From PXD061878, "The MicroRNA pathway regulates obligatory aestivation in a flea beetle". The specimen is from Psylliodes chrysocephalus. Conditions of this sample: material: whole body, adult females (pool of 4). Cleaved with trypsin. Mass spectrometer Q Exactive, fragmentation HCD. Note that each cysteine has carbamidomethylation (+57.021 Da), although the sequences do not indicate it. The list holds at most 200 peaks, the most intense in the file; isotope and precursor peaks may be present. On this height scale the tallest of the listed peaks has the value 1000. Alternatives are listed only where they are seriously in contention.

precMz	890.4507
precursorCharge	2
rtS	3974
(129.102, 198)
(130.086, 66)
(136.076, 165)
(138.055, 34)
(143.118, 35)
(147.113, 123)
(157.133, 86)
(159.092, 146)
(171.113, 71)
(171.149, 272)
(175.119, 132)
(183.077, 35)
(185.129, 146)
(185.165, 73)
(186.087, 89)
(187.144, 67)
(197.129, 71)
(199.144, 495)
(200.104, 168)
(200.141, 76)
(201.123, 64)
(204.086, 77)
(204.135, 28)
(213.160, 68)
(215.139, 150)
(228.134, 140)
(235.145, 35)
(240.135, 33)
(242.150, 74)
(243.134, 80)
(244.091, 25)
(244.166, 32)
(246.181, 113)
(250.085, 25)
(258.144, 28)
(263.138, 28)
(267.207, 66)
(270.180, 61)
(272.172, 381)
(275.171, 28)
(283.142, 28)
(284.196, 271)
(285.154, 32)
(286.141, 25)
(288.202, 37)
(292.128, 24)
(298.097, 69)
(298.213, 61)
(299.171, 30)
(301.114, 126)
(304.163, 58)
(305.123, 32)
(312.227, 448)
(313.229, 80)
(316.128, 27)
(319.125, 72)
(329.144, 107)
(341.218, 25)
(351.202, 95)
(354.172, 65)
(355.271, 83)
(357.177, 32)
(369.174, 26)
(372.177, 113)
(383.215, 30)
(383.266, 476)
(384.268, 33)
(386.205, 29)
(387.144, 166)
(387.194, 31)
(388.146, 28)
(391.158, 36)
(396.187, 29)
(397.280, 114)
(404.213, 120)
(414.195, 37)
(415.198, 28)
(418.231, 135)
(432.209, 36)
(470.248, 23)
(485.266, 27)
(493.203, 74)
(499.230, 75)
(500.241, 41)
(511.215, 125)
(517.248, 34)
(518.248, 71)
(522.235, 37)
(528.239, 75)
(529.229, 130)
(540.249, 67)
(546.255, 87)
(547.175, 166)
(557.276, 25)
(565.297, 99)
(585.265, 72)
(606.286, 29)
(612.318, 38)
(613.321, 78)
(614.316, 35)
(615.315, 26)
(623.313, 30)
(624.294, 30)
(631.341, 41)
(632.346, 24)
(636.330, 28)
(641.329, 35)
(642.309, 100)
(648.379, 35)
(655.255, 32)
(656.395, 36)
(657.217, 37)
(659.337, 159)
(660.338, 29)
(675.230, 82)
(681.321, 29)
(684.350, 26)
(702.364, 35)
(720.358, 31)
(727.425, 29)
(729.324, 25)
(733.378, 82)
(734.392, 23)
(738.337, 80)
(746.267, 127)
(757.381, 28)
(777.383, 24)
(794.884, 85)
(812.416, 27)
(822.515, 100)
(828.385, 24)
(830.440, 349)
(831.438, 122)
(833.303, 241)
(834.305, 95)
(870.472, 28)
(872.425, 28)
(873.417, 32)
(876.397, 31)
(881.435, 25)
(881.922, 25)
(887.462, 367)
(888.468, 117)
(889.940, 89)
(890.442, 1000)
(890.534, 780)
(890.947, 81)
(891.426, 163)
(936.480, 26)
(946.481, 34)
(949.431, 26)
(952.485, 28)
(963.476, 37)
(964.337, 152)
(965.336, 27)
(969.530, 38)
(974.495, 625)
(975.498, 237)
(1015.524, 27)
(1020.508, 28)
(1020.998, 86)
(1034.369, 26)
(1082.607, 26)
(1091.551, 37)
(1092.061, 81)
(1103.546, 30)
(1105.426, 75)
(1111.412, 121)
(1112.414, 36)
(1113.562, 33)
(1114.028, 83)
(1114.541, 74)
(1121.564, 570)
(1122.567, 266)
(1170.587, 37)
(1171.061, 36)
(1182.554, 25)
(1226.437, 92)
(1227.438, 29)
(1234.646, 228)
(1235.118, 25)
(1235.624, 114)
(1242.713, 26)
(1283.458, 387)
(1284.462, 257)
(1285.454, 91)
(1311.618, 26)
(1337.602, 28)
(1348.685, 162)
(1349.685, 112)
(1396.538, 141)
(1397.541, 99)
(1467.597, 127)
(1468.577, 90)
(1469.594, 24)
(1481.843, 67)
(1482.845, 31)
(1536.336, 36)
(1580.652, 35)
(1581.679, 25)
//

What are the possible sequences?
#1 SSSGLNLFSGPPAFGDVK (confidence 99%)

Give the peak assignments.
147.113: y1, 246.181: y2, 418.231: y4, 565.297: y5, 636.330: y6, 830.440: y8, 887.462: y9, 974.495: y10, 1121.564: y11, 1234.646: y12, 1348.685: y13, 319.125: b4, 432.209: b5, 546.255: b6, 659.337: b7, 129.102: y1-H2O, 130.086: y1-NH3, 1103.546: y11-H2O, 244.091: b3-H2O, 301.114: b4-H2O, 414.195: b5-H2O, 528.239: b6-H2O, 529.229: b6-NH3, 641.329: b7-H2O, 642.309: b7-NH3, 404.213: a5, 631.341: a7, 240.135: SGL-H2O internal, 258.144: SGL internal, 285.154: GLN internal, 292.128: FSG internal, 341.218: LNL internal, 585.265: PPAFGD internal, 632.346: a7 iso1, 660.338: b7 iso1, 831.438: y8 iso1, 888.468: y9 iso1, 975.498: y10 iso1, 1122.567: y11 iso1, 1349.685: y13 iso1

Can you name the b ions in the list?
b4, b5, b6 and b7.

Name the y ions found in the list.
y1, y2, y4, y5, y6, y8, y9, y10, y11, y12 and y13.